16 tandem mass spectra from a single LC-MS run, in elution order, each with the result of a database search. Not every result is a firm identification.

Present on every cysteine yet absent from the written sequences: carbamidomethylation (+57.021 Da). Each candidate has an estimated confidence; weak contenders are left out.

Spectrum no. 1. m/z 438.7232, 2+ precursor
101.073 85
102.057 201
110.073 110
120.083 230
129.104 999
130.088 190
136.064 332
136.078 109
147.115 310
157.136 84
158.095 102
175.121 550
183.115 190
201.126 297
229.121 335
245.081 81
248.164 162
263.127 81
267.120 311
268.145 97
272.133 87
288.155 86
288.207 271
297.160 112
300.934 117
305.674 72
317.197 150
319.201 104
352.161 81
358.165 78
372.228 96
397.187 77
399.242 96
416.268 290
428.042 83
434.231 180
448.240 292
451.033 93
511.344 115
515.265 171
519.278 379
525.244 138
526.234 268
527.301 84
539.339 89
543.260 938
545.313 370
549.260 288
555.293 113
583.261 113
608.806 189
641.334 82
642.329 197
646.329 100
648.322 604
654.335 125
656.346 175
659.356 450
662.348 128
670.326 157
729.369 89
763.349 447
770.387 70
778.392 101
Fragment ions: 175.121 [y1], 317.197 [y3], 448.240 [y4], 519.278 [y5], 648.322 [y6], 763.349 [y7], 229.121 [b2], 358.165 [b3], 158.095 [y1-NH3], 201.126 [a2], 102.057 [imm E]
Call: LDEAMAAR, 99%
Matched intensity: 26%; Species: Brochothrix thermosphacta; Measured neutral mass: 875.432 Da

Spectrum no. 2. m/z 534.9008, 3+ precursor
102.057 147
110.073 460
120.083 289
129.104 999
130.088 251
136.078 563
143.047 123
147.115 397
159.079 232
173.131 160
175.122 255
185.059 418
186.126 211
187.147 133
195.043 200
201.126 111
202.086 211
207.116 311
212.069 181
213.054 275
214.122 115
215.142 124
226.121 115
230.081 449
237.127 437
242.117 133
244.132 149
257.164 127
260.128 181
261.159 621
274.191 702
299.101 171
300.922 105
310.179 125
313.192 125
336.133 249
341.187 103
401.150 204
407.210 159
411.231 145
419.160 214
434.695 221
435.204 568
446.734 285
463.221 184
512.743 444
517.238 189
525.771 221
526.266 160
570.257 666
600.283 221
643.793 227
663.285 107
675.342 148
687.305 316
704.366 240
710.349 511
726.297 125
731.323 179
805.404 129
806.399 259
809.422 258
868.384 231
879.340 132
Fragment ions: 147.115 [y1], 261.159 [y2], 463.221 [y4], 600.283 [y5], 731.323 [y6], 868.384 [y7], 434.695 [y7(2+)], 512.743 [y9(2+)], 570.257 [y10(2+)], 643.793 [y11(2+)], 687.305 [y12(2+)], 230.081 [b2], 129.104 [y1-H2O], 130.088 [y1-NH3], 244.132 [y2-NH3], 212.069 [b2-H2O], 213.054 [b2-NH3], 299.101 [b3-H2O], 202.086 [a2], 110.073 [imm H], 120.083 [imm F]
Call: DNSFDGVHMHSDNK, 99%
Matched intensity: 43%; Measured neutral mass: 1601.681 Da

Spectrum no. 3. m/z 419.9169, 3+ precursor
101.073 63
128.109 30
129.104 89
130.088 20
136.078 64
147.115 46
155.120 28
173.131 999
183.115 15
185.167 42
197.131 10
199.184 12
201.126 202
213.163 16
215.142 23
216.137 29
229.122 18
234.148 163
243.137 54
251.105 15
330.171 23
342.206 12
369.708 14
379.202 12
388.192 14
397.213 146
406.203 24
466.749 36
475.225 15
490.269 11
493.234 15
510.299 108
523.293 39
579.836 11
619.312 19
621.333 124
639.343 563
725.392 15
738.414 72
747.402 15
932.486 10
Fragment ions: 490.269 [y4], 619.312 [y5], 747.402 [y6], 932.486 [y8], 466.749 [y8(2+)], 523.293 [y9(2+)], 579.836 [y10(2+)], 213.163 [b2], 185.167 [a2], 101.073 [imm Q]
Call: VLIGQKEDISR, 90%
Matched intensity: 8%; Measured neutral mass: 1256.729 Da
Apparently also in the isolation window: TVELYSK, 2+, precursor 420.24. Ions: 147.115 [y1], 201.126 [b2], 234.148 [y2], 330.171 [b3], 397.213 [y3], 510.299 [y4], 639.343 [y5], 738.414 [y6]

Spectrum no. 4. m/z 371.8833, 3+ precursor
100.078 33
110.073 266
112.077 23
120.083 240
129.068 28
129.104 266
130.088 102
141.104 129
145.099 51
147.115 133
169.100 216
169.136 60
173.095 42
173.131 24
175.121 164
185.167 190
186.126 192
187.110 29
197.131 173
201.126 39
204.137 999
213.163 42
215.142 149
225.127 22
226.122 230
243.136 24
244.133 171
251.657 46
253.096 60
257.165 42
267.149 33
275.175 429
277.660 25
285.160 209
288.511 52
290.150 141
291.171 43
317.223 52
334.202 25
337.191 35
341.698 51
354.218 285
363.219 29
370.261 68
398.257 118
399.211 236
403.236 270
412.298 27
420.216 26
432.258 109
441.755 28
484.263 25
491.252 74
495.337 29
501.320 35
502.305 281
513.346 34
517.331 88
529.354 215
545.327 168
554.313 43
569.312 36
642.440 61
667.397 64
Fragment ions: 147.115 [y1], 204.137 [y2], 317.223 [y3], 569.312 [y5], 285.160 [y5(2+)], 398.257 [b4], 545.327 [b5], 341.698 [b6(2+)], 399.211 [b7(2+)], 484.263 [b9(2+)], 129.104 [y1-H2O], 130.088 [y1-NH3], 186.126 [y2-H2O], 187.110 [y2-NH3], 370.261 [a4], 517.331 [a5], 110.073 [imm H], 120.083 [imm F]
Call: RAGLFHDIGK, 99%
Matched intensity: 43%; Species: Brochothrix thermosphacta; Measured neutral mass: 1112.628 Da

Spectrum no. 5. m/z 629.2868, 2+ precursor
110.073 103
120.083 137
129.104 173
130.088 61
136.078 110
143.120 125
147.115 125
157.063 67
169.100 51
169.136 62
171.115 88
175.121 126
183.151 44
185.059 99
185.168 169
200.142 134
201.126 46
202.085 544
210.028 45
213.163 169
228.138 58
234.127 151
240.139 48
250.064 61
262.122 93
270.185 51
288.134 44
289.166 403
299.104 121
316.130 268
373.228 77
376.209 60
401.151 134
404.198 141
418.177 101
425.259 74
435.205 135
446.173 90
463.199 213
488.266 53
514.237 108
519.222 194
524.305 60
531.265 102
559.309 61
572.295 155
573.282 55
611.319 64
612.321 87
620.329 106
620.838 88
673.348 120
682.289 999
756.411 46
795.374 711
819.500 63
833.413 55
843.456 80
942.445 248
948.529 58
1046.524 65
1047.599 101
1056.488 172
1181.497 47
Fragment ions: 175.121 [y1], 289.166 [y2], 404.198 [y3], 519.222 [y4], 682.289 [y5], 795.374 [y6], 942.445 [y7], 1056.488 [y8], 202.085 [b2], 316.130 [b3], 463.199 [b4], 185.059 [b2-NH3], 299.104 [b3-NH3], 446.173 [b4-NH3], 288.134 [a3], 435.205 [a4], 234.127 [int(NF-CO)], 262.122 [int(NF)], 120.083 [imm F], 136.078 [imm Y]
Call: SNNFIYDDNR, 99%
Matched intensity: 57%; Measured neutral mass: 1256.559 Da

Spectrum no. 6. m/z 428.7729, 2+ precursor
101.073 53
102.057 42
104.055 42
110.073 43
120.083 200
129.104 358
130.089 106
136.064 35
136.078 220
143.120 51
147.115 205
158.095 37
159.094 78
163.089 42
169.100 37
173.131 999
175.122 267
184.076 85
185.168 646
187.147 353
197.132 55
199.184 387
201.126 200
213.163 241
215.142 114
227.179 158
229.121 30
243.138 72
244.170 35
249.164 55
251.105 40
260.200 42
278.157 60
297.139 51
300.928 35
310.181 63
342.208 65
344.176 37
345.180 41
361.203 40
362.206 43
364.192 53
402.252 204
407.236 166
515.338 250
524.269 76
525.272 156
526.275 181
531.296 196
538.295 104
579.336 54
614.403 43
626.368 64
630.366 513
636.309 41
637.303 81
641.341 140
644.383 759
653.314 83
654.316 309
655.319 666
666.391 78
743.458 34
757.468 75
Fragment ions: 175.122 [y1], 402.252 [y4], 515.338 [y5], 644.383 [y6], 757.468 [y7], 213.163 [b2], 342.208 [b3], 158.095 [y1-NH3], 626.368 [y6-H2O], 185.168 [a2], 102.057 [imm E]
Call: VIELGAVR, 65%; alternatively VIEILNR, 30%
Measured neutral mass: 855.531 Da

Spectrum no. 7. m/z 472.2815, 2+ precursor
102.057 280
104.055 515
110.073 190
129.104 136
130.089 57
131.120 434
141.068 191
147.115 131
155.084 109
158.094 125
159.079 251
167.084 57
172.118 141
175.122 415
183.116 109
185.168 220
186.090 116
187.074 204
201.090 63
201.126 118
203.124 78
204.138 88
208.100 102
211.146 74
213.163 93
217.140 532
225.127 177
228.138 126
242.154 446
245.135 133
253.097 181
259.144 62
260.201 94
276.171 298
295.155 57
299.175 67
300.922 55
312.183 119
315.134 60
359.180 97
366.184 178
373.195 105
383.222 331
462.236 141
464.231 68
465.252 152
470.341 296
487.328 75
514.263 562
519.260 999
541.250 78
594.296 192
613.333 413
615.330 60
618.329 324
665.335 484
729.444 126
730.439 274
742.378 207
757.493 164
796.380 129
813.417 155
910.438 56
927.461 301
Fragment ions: 147.115 [y1], 260.201 [y2], 470.341 [y4], 757.493 [y7], 187.074 [b2], 129.104 [y1-H2O], 130.089 [y1-NH3], 159.079 [a2], 102.057 [imm E]
Call: GESSIPLIK, 90%
Matched intensity: 13%; Measured neutral mass: 942.548 Da
Apparently also in the isolation window: HDIVEAMVGGETR, 3+, precursor 471.90. Ions: 175.122 [y1], 253.097 [b2], 276.171 [y2], 366.184 [b3], 462.236 [y4], 465.252 [b4], 519.260 [y5], 594.296 [b5], 618.329 [y6], 665.335 [b6], 796.380 [b7]

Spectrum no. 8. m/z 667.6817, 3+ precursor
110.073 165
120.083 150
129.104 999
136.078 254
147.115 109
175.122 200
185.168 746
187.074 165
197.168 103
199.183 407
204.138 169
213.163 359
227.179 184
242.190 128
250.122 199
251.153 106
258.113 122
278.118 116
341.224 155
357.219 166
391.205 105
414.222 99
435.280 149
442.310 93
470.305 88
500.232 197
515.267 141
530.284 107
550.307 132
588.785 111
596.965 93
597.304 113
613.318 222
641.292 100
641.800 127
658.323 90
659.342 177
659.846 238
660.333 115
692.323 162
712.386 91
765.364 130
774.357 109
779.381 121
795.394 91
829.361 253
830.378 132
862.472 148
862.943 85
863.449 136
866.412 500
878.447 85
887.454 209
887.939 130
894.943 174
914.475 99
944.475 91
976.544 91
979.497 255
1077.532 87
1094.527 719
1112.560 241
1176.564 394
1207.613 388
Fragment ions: 175.122 [y1], 829.361 [y7], 1176.564 [y10], 588.785 [y10(2+)], 795.394 [y13(2+)], 894.943 [y15(2+)], 596.965 [y15(3+)], 944.475 [y16(2+)], 213.163 [b2], 712.386 [b6], 765.364 [y7-CH4SO], 878.447 [y8-CH4SO], 1112.560 [y10-CH4SO], 862.943 [y15-CH4SO(2+)], 185.168 [a2], 414.222 [int(YHI)], 500.232 [int(AQYH)], 110.073 [imm H], 120.083 [imm F], 136.078 [imm Y], 597.304 [y15(3+) 13C], 863.449 [y15-CH4SO(2+) 13C]
Call: IVAQYHIPHISTGDM(+15.99)FR, 99%
Matched intensity: 34%; Species: Brochothrix thermosphacta; Measured neutral mass: 2000.023 Da
Apparently also in the isolation window: KLDISNDDFIR, 2+, precursor 668.36. Ions: 242.190 [b2], 357.219 [b3], 435.280 [y3], 470.305 [b4], 550.307 [y4], 779.381 [y6], 866.412 [y7], 979.497 [y8], 1094.527 [y9], 1207.613 [y10]

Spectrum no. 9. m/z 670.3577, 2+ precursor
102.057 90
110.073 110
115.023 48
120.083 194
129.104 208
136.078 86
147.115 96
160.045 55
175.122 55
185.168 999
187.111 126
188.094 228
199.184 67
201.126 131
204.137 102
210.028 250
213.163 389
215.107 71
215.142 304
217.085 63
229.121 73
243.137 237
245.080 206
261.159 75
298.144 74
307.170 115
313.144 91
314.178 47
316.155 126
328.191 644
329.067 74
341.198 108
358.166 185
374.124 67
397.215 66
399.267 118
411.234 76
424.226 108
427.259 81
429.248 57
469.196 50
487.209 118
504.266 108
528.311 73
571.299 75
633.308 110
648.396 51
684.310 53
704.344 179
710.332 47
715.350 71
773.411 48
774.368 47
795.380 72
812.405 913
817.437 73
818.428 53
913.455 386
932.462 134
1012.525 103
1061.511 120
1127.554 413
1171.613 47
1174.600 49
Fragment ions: 147.115 [y1], 261.159 [y2], 424.226 [y3], 571.299 [y4], 715.350 [y6], 812.405 [y7], 913.455 [y8], 1012.525 [y9], 1127.554 [y10], 213.163 [b2], 328.191 [b3], 427.259 [b4], 528.311 [b5], 129.104 [y1-H2O], 795.380 [y7-NH3], 185.168 [a2], 399.267 [a4], 187.111 [int(DV-CO)], 201.126 [int(VT)], 215.107 [int(DV)], 229.121 [int(ID)], 298.144 [int(DVT-H2O)], 316.155 [int(DVT)], 120.083 [imm F], 136.078 [imm Y]
Call: VIDVTPGSFYNK, 99%
Matched intensity: 59%; Species: Brochothrix thermosphacta; Measured neutral mass: 1338.701 Da

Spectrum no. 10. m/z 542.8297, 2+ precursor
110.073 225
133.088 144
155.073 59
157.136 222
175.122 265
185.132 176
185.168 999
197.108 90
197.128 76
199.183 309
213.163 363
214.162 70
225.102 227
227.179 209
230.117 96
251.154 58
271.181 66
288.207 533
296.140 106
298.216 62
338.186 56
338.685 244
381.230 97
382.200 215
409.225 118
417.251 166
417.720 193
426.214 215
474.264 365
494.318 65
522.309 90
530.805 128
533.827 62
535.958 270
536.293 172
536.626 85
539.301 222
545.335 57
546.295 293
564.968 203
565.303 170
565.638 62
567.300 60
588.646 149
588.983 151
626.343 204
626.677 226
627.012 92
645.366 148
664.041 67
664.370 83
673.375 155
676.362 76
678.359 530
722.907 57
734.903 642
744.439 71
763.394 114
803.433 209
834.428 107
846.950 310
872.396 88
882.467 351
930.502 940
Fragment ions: 545.335 [y5], 522.309 [b5-H2O], 533.827 [precursor-H2O(2+)]
Call: QIQAVLDGIK, 60%
Measured neutral mass: 1083.645 Da

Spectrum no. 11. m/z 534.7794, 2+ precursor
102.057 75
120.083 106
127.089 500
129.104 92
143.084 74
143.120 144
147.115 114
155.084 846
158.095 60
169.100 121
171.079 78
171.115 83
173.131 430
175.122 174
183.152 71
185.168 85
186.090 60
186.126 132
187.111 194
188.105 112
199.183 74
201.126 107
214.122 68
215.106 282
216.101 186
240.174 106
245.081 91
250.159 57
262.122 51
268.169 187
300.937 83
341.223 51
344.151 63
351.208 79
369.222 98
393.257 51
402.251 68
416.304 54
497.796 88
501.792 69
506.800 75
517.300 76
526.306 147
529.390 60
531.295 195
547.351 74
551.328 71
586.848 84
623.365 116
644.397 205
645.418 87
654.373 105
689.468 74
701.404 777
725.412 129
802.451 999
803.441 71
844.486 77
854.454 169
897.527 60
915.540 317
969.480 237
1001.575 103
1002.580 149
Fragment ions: 147.115 [y1], 393.257 [y3], 654.373 [y5], 725.412 [y6], 854.454 [y7], 969.480 [y8], 215.106 [b2], 344.151 [b3], 129.104 [y1-H2O], 187.111 [a2], 102.057 [imm E], 120.083 [imm F]
Call: VDEAFNFVK, 90%
Matched intensity: 16%; Species: Brochothrix thermosphacta; Measured neutral mass: 1067.544 Da
Apparently also in the isolation window: GPLTGLENIR, 2+, precursor 535.31. Ions: 155.084 [b2], 175.122 [y1], 268.169 [b3], 369.222 [b4], 402.251 [y3], 531.295 [y4], 701.404 [y6], 802.451 [y7], 915.540 [y8]

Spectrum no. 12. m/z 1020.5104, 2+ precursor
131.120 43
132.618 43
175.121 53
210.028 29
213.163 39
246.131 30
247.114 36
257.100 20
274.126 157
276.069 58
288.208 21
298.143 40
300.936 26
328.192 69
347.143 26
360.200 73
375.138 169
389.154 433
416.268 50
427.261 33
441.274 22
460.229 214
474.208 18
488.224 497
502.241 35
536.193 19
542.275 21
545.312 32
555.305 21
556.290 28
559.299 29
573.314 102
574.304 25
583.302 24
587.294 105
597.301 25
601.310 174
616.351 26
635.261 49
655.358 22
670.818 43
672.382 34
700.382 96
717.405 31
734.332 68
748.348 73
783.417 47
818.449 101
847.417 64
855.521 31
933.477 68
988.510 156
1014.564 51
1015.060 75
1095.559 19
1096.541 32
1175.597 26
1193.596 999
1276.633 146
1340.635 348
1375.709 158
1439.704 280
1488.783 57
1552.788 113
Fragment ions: 175.121 [y1], 288.208 [y2], 416.268 [y3], 545.312 [y4], 616.351 [y5], 717.405 [y6], 818.449 [y7], 933.477 [y8], 1096.541 [y9], 1193.596 [y10], 597.301 [y10(2+)], 1340.635 [y11], 670.818 [y11(2+)], 1439.704 [y12], 1552.788 [y13], 274.126 [b2], 389.154 [b3], 488.224 [b4], 601.310 [b5], 700.382 [b6], 847.417 [b7], 1276.633 [y11-CH4SO], 1375.709 [y12-CH4SO], 1488.783 [y13-CH4SO], 583.302 [b5-H2O], 783.417 [b7-CH4SO], 246.131 [a2], 460.229 [a4], 573.314 [a5], 672.382 [a6], 988.510 [precursor-CH4SO(2+)], 213.163 [int(VI)], 247.114 [int(VM(+15.99))], 276.069 [int(CD)], 328.192 [int(DVI)], 360.200 [int(IVM(+15.99))], 375.138 [int(CDV)], 427.261 [int(DVIV)]
Call: LCDVIVM(+15.99)PYDTTAEQIR, 99%
Matched intensity: 84%; Species: Brochothrix thermosphacta; Measured neutral mass: 2039.006 Da

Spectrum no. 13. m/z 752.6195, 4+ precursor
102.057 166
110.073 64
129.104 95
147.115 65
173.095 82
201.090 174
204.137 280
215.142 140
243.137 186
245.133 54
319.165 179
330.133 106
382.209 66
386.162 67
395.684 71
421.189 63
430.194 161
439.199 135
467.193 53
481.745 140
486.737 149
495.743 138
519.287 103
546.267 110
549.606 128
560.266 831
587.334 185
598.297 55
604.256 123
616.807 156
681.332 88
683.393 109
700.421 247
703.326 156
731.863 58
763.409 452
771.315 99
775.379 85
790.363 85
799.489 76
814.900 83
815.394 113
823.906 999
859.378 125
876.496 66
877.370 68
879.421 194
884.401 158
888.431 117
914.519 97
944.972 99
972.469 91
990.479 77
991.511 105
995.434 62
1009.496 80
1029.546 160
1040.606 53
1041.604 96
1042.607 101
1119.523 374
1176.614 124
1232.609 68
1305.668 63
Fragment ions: 147.115 [y1], 204.137 [y2], 319.165 [y3], 519.287 [y5], 763.409 [y7], 382.209 [y7(2+)], 876.496 [y8], 731.863 [y13(2+)], 775.379 [y14(2+)], 823.906 [y15(2+)], 549.606 [y15(3+)], 888.431 [y16(2+)], 944.972 [y17(2+)], 1009.496 [y18(2+)], 330.133 [b3], 467.193 [b4], 604.256 [b5], 703.326 [b6], 790.363 [b7], 395.684 [b7(2+)], 439.199 [b8(2+)], 990.479 [b9], 495.743 [b9(2+)], 1119.523 [b10], 560.266 [b10(2+)], 1232.609 [b11], 616.807 [b11(2+)], 681.332 [b12(2+)], 129.104 [y1-H2O], 814.900 [y15-H2O(2+)], 815.394 [y15-NH3(2+)], 879.421 [y16-H2O(2+)], 859.378 [b8-H2O], 430.194 [b8-H2O(2+)], 972.469 [b9-H2O], 486.737 [b9-H2O(2+)], 215.142 [int(LE-CO)], 243.137 [int(LE)], 245.133 [int(PF)], 102.057 [imm E], 110.073 [imm H]
Call: DDVHHVSSLEIEPSYNGHDIPFSIDGK, 99%
Matched intensity: 73%; Species: Brochothrix thermosphacta; Measured neutral mass: 3006.449 Da

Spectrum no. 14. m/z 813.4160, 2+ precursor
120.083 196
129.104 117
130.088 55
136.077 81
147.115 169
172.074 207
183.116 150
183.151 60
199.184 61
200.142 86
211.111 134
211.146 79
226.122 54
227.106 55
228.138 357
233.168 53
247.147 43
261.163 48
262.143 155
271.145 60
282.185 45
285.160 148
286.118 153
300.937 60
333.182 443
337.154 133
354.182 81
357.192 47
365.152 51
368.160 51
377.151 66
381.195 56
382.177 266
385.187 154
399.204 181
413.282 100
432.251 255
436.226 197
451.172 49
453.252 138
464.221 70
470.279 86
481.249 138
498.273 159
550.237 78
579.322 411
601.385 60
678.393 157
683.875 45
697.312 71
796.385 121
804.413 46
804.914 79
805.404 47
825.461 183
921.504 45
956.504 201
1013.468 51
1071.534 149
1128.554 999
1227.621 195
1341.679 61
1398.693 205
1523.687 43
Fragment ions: 147.115 [y1], 262.143 [y2], 333.182 [y3], 432.251 [y4], 579.322 [y5], 678.393 [y6], 825.461 [y7], 956.504 [y8], 1071.534 [y9], 1128.554 [y10], 1227.621 [y11], 1341.679 [y12], 1398.693 [y13], 228.138 [b2], 285.160 [b3], 399.204 [b4], 498.273 [b5], 129.104 [y1-H2O], 130.088 [y1-NH3], 211.111 [b2-NH3], 381.195 [b4-H2O], 382.177 [b4-NH3], 481.249 [b5-NH3], 200.142 [a2], 470.279 [a5], 804.413 [precursor-H2O(2+)], 172.074 [int(NG)], 247.147 [int(FV)], 271.145 [int(GNV)], 286.118 [int(NGN)], 385.187 [int(NGNV)], 451.172 [int(GDMF)], 120.083 [imm F], 804.914 [precursor-H2O(2+) 13C]
Call: LNGNVGDMFVFVADK, 99%
Matched intensity: 74%; Species: Brochothrix thermosphacta; Measured neutral mass: 1624.817 Da

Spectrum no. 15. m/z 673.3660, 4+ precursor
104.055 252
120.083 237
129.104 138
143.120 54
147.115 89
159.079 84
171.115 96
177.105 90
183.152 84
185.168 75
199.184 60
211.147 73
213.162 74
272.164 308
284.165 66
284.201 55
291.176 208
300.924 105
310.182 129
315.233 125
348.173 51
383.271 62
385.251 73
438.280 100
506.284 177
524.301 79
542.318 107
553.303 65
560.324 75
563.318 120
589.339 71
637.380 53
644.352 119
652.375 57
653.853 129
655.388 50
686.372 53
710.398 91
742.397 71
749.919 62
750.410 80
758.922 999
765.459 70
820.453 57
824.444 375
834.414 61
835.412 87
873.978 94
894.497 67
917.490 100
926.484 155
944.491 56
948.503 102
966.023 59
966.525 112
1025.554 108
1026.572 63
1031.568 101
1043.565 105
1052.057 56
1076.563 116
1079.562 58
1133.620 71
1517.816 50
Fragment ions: 147.115 [y1], 310.182 [y2], 438.280 [y3], 553.303 [y4], 652.375 [y5], 765.459 [y6], 894.497 [y7], 1031.568 [y8], 653.853 [y10(2+)], 710.398 [y11(2+)], 758.922 [y12(2+)], 506.284 [y12(3+)], 824.444 [y13(2+)], 873.978 [y14(2+)], 917.490 [y15(2+)], 966.023 [y16(2+)], 644.352 [y16(3+)], 159.079 [b2], 272.164 [b3], 385.251 [b4], 589.339 [b6], 944.491 [b11], 1043.565 [b12], 129.104 [y1-H2O], 749.919 [y12-H2O(2+)], 750.410 [y12-NH3(2+)], 742.397 [b9-H2O], 926.484 [b11-H2O], 1025.554 [b12-H2O], 143.120 [int(GI-CO)], 171.115 [int(GI)], 183.152 [int(PL-CO)], 185.168 [int(IV-CO)], 211.147 [int(PL)], 213.162 [int(IV)], 284.165 [int(PSV)], 284.201 [int(GIL)], 104.055 [imm M], 120.083 [imm F], 966.525 [y16(2+) 13C]
Call: TGILGFGGGPSVMPLFQHEIVDKYK, 99%
Matched intensity: 73%; Species: Brochothrix thermosphacta; Measured neutral mass: 2689.435 Da

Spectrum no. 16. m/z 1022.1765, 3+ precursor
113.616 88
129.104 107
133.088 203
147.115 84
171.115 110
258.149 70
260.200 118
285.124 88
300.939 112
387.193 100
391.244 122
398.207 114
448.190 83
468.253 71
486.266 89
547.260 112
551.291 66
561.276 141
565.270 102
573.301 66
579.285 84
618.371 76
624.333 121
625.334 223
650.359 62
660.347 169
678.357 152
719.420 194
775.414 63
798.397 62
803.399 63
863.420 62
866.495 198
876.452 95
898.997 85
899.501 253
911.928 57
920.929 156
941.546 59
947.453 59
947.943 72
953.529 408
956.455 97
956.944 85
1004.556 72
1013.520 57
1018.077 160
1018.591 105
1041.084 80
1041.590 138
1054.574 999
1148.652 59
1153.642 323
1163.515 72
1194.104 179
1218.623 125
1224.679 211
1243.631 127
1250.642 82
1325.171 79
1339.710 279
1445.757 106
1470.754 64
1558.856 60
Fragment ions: 147.115 [y1], 260.200 [y2], 391.244 [y3], 618.371 [y5], 719.420 [y6], 866.495 [y7], 953.529 [y8], 1054.574 [y9], 1153.642 [y10], 1224.679 [y11], 1339.710 [y12], 1470.754 [y13], 1194.104 [y21(2+)], 1243.631 [y22(2+)], 1325.171 [y23(2+)], 171.115 [b2], 258.149 [b3], 579.285 [b6], 678.357 [b7], 1250.642 [b12], 863.420 [b16(2+)], 920.929 [b17(2+)], 956.455 [b18(2+)], 129.104 [y1-H2O], 398.207 [b5-H2O], 561.276 [b6-H2O], 660.347 [b7-H2O], 911.928 [b17-H2O(2+)], 947.453 [b18-H2O(2+)], 947.943 [b18-NH3(2+)], 551.291 [a6], 650.359 [a7], 387.193 [int(EEK)], 486.266 [int(EEKV)]
Call: IGSGTYVSEEKVTENMDAVTSFTNLMLK, 90%
Matched intensity: 63%; Species: Brochothrix thermosphacta; Measured neutral mass: 3063.508 Da

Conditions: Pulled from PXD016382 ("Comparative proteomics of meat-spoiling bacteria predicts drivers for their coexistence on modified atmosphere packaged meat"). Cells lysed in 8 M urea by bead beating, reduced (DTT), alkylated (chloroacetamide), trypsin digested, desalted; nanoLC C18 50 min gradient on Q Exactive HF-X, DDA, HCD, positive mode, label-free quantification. Sample details: material: bacterial cells; medium: meat simulation medium; time: exponential growth phase. Digest: trypsin. Peptides were fragmented with HCD and the spectra were recorded on Q Exactive HF-X.